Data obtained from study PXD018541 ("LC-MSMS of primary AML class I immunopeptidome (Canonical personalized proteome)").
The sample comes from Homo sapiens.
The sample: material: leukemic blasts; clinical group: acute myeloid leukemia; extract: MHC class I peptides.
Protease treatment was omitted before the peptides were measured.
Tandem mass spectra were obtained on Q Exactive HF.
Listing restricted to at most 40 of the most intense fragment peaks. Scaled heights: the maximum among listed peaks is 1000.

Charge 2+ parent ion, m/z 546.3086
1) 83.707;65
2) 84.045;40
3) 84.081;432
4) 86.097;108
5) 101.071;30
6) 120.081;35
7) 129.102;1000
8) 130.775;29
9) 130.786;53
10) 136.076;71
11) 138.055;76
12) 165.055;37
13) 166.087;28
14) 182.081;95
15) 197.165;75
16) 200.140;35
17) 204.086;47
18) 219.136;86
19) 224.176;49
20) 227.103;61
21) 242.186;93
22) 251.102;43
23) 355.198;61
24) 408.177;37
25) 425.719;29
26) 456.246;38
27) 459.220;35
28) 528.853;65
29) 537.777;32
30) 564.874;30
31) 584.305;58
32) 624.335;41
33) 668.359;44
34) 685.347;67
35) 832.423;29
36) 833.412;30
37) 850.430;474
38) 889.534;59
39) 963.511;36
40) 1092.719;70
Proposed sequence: KLPEKTQTF (confidence 99%)
Precursor mass error: +0.4 ppm
Matched intensity: 44%
Protein match: Integrator complex subunit 14 (INTS14, Q96SY0)
Protein positions: 425-433
Neutral mass: 1090.603 Da
Fragment ions:
y1: 166.087
y5: 624.335
y7: 850.430
y7^2+: 425.719
y8: 963.511
b2: 242.186
y7-H2O: 832.423
y7-NH3: 833.412
b2-H2O: 224.176
int PEK: 355.198
int PEKT: 456.246
int PEKTQ: 584.305
int PEKTQT: 685.347
immonium E-H2O: 84.045
immonium K-NH3: 84.081
immonium L/I: 86.097
immonium Q: 101.071
immonium F: 120.081